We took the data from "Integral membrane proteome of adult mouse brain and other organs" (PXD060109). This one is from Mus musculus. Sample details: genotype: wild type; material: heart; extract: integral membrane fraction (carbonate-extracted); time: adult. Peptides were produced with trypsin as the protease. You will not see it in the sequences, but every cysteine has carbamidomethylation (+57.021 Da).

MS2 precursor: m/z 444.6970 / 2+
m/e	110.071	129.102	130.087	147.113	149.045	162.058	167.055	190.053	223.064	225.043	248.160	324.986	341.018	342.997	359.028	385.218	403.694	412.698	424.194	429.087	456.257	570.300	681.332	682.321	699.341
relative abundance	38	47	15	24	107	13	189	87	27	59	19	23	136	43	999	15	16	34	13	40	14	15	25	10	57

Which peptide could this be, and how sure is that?
(+42.01)-M(+15.99)ENAHTK
Probability correct: 0.99

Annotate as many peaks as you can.
y1	147.11
y2	248.16
y3	385.22
y4	456.26
y5	570.30
y6	699.34
b1	190.05
y1-H2O	129.10
y1-NH3	130.09
y6-H2O	681.33
y6-NH3	682.32
a1	162.06
precursor-CH4SO 2+	412.70
immonium H	110.07

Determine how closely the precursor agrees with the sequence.
A theoretical m/z of 444.6976 puts the error at -1.4 ppm.

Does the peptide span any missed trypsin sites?
No site was missed.

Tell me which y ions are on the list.
y1, y2, y3, y4, y5 and y6.

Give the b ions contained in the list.
b1.